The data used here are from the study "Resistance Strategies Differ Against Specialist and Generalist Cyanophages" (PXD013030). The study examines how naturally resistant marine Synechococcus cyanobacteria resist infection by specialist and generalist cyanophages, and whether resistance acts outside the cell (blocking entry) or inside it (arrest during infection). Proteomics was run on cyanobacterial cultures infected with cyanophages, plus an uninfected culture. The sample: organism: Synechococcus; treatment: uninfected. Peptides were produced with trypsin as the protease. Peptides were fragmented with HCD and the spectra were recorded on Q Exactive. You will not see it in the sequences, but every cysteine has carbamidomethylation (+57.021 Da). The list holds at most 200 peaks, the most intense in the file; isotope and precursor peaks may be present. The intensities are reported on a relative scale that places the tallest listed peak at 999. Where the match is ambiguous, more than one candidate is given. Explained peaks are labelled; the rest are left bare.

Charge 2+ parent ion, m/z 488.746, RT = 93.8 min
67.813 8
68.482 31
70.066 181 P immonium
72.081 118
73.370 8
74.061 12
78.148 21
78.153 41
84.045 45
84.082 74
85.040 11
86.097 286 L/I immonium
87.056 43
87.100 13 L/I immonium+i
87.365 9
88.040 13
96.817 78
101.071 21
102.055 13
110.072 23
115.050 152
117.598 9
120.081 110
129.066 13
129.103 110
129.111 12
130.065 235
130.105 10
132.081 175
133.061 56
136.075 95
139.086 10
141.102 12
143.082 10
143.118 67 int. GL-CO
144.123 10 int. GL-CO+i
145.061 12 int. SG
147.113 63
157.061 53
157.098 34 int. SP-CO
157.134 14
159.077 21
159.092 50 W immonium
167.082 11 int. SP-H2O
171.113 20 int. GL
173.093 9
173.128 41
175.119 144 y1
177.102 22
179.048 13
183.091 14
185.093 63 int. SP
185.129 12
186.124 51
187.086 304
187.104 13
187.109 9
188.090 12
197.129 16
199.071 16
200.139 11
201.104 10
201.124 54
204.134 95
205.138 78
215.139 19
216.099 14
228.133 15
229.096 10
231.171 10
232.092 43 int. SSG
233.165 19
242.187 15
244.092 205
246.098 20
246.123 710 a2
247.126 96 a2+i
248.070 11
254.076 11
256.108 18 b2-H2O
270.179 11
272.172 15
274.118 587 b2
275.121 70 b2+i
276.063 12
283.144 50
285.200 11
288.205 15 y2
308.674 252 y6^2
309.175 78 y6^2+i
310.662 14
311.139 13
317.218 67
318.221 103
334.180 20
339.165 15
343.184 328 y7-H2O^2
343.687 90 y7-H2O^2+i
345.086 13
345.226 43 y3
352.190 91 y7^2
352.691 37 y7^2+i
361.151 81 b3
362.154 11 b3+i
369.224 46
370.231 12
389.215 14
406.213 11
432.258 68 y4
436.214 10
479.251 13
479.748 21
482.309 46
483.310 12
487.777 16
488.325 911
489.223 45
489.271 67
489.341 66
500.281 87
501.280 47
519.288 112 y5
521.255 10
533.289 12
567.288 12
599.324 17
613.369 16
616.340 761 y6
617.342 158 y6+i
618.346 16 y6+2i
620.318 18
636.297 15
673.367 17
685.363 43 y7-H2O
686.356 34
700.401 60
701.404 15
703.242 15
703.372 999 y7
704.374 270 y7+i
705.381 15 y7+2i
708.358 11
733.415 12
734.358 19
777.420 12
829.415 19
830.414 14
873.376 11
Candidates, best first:
1) SWSPSSGLR: 0.99
Formula: C42H65N13O14; Monoisotopic mass: 975.4774 Da; Share of listed intensity explained: 54%; Backbone bonds with an ion: 7 of 8; Neutral mass: 975.477 Da; Stretches of unproven order: S1-W2